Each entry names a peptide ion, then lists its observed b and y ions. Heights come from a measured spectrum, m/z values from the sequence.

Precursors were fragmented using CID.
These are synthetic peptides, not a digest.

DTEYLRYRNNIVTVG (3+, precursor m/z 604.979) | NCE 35
175.108,13 y2+;
217.082,2 b2+;
276.155,43 y3+;
346.124,5 b3+;
375.224,28 y4+;
471.222,6 b7++;
488.308,6 y5+;
509.188,10 b4+;
518.283,9 y9++;
549.272,11 b8++;
596.333,66 y10++;
622.272,2 b5+;
652.875,5 y11++;
663.315,13 b10++;
716.394,10 y7+;
719.857,111 b11++;
734.407,15 y12++;
769.392,333 b12++;
778.373,2 b6+;
798.928,26 y13++;
819.915,999 b13++;
849.452,5 y14++;
869.450,103 b14++;
872.495,2 y8+;
941.436,1 b7+;
1035.558,3 y9+;
1097.537,1 b8+

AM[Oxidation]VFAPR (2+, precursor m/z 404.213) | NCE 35
175.119,29 y1+;
219.080,502 b2+;
272.172,112 y2+;
295.176,9 y5++;
318.148,342 b3+;
343.209,200 y3+;
368.694,142 y6++;
465.217,89 b4+;
490.277,716 y4+;
536.254,63 b5+;
589.346,999 y5+;
633.307,9 b6+;
736.381,3 y6+

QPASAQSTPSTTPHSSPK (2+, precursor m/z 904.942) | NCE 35
297.156,4 b3+;
331.198,29 y3+;
384.188,6 b4+;
418.230,41 y4+;
455.225,43 b5+;
555.289,5 y5+;
583.283,22 b6+;
652.341,294 y6+;
670.315,26 b7+;
677.833,22 y13++;
696.331,1 b14++;
739.847,5 b15++;
753.389,155 y7+;
756.868,45 y15++;
771.363,115 b8+;
792.387,96 y16++;
831.890,31 b17++;
840.913,36 y17++;
854.437,51 y8+;
868.416,3 b9+;
941.469,18 y9+;
955.448,2 b10+;
1038.521,999 y10+;
1056.496,17 b11+;
1139.569,238 y11+;
1157.543,58 b12+;
1226.601,239 y12+;
1354.660,57 y13+;
1391.655,13 b14+;
1478.687,15 b15+;
1512.729,17 y15+;
1565.719,21 b16+;
1583.766,18 y16+

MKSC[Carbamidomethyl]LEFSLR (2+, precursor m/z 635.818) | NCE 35
260.143,120 b2+;
288.203,20 y2+;
326.177,16 y5++;
347.175,44 b3+;
375.170,88 b6++;
375.235,88 y3+;
462.734,37 y7++;
506.250,24 y8++;
507.205,38 b4+;
522.303,217 y4+;
570.298,297 y9++;
620.289,149 b5+;
651.346,149 y5+;
749.332,68 b6+;
764.430,114 y6+;
896.400,65 b7+;
924.461,249 y7+;
983.432,35 b8+;
1011.493,999 y8+;
1096.517,80 b9+;
1139.588,29 y9+

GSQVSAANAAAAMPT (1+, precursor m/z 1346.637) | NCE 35
419.196,1 y4+;
459.220,1 b5+;
490.233,1 y5+;
530.257,8 b6+;
561.270,1 y6+;
601.294,8 b7+;
632.307,2 y7+;
715.337,9 b8+;
746.350,4 y8+;
786.374,28 b9+;
817.387,8 y9+;
857.411,42 b10+;
888.424,3 y10+;
928.448,62 b11+;
975.456,3 y11+;
999.485,215 b12+;
1074.525,1 y12+;
1130.526,999 b13+;
1202.583,3 y13+;
1227.579,56 b14+;
1289.615,1 y14+

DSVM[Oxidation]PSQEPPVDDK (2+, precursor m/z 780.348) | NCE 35
262.140,36 y2+;
302.135,39 b3+;
377.167,98 y3+;
400.195,1 y7++;
449.170,258 b4+;
464.225,1 y8++;
476.235,6 y4+;
507.741,1 y9++;
546.223,6 b5+;
556.267,33 y10++;
573.288,48 y5+;
629.785,436 y11++;
633.255,13 b6+;
670.341,765 y6+;
679.319,96 y12++;
722.835,19 y13++;
761.313,66 b7+;
799.383,90 y7+;
890.356,403 b8+;
927.442,24 y8+;
987.409,19 b9+;
1014.474,30 y9+;
1084.462,5 b10+;
1111.527,999 y10+;
1183.530,121 b11+;
1258.562,51 y11+;
1298.557,42 b12+;
1357.630,1 y12+;
1413.584,13 b13+

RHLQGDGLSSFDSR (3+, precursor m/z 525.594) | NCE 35
175.119,21 y1+;
189.093,1 y3++;
204.129,4 b3++;
262.151,459 y2+;
268.159,69 b4++;
294.167,52 b2+;
296.669,29 b5++;
306.143,21 y5++;
349.659,128 y6++;
354.183,207 b6++;
377.178,131 y3+;
382.694,324 b7++;
406.201,19 y7++;
407.251,103 b3+;
434.712,14 y8++;
439.236,915 b8++;
482.752,518 b9++;
520.736,1 y10++;
524.246,1 y4+;
535.310,60 b4+;
584.765,59 y11++;
592.331,21 b5+;
599.802,52 b11++;
611.278,437 y5+;
641.307,56 y12++;
657.315,570 b12++;
698.310,999 y6+;
700.831,33 b13++;
707.358,63 b6+;
764.380,179 b7+;
811.394,29 y7+;
868.416,75 y8+;
877.464,150 b8+;
964.496,16 b9+;
983.443,9 y9+;
1040.464,38 y10+;
1051.528,3 b10+;
1168.523,1 y11+

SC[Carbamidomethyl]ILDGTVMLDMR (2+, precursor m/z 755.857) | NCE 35
248.070,162 b2+;
306.159,360 y2+;
361.154,415 b3+;
421.186,388 y3+;
433.217,5 y7++;
461.728,1 y8++;
474.238,237 b4+;
519.241,13 y9++;
534.270,404 y4+;
575.783,10 y10++;
589.265,384 b5+;
632.325,72 y11++;
646.286,71 b6+;
665.311,999 y5+;
712.341,60 y12++;
747.334,252 b7+;
764.379,420 y6+;
846.403,261 b8+;
865.427,351 y7+;
922.448,952 y8+;
977.443,214 b9+;
1037.475,951 y9+;
1090.527,293 b10+;
1150.559,813 y10+;
1205.554,211 b11+;
1263.644,312 y11+;
1336.595,54 b12+;
1423.674,2 y12+

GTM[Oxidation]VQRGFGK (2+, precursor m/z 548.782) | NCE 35
159.076,4 b2+;
204.134,48 y2+;
306.112,54 b3+;
345.174,9 b6++;
351.203,36 y3+;
396.230,12 y7++;
405.180,40 b4+;
408.224,64 y4+;
447.219,39 b8++;
469.747,166 y8++;
475.729,64 b9++;
520.271,999 y9++;
533.239,152 b5+;
564.325,81 y5+;
689.340,69 b6+;
692.384,159 y6+;
746.361,46 b7+;
791.452,109 y7+;
893.430,179 b8+;
938.488,23 y8+;
950.451,143 b9+

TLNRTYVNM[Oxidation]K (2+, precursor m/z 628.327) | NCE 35
215.139,32 b2+;
294.148,142 y2+;
329.182,11 b3+;
375.201,65 b6++;
386.189,8 y6++;
408.191,286 y3+;
424.735,17 b7++;
464.239,7 y7++;
481.756,80 b8++;
485.283,163 b4+;
507.260,200 y4+;
521.261,158 y8++;
555.274,115 b9++;
586.331,125 b5+;
670.323,53 y5+;
749.394,315 b6+;
771.371,76 y6+;
848.462,999 b7+;
927.472,21 y7+;
962.505,408 b8+;
1041.515,100 y8+;
1109.541,208 b9+

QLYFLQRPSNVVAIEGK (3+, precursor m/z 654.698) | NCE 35
204.134,83 y2+;
242.150,50 b2+;
259.153,3 y5++;
308.687,12 y6++;
333.177,39 y3+;
358.221,9 y7++;
405.213,58 b3+;
415.243,1 y8++;
446.261,58 y4+;
458.759,15 y9++;
475.266,41 b7++;
507.285,177 y10++;
517.298,105 y5+;
552.282,48 b4+;
567.309,13 b9++;
585.336,628 y11++;
616.366,253 y6+;
624.330,32 b10++;
649.365,531 y12++;
665.366,247 b5+;
673.864,19 b11++;
705.907,789 y13++;
715.435,65 y7+;
723.399,25 b12++;
779.441,524 y14++;
793.424,35 b6+;
815.459,109 b14++;
829.478,24 y8+;
860.973,999 y15++;
908.491,47 b16++;
916.510,40 y9+;
917.515,58 y16++;
949.525,13 b7+;
1013.563,145 y10+;
1046.578,5 b8+;
1133.610,1 b9+

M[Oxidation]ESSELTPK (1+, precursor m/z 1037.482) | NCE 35
345.213,246 y3+;
364.117,66 b3+;
451.149,53 b4+;
458.297,185 y4+;
580.192,75 b5+;
587.340,53 y5+;
674.372,91 y6+;
693.276,165 b6+;
761.404,620 y7+;
794.324,999 b7+;
890.447,53 y8+;
891.376,131 b8+

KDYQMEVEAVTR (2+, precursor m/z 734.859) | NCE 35
244.129,42 b2+;
276.167,226 y2+;
337.695,10 y6++;
375.235,133 y3+;
398.171,199 b6++;
402.217,68 y7++;
407.193,122 b3+;
446.272,421 y4+;
512.226,52 b8++;
531.766,103 y9++;
535.251,71 b4+;
575.315,355 y5+;
597.279,59 b10++;
613.298,164 y10++;
666.292,234 b5+;
674.383,674 y6+;
795.334,113 b6+;
803.426,612 y7+;
894.403,341 b7+;
934.466,999 y8+;
1023.445,175 b8+;
1062.525,399 y9+;
1094.482,89 b9+;
1193.551,107 b10+;
1225.588,538 y10+;
1294.598,174 b11+;
1340.615,536 y11+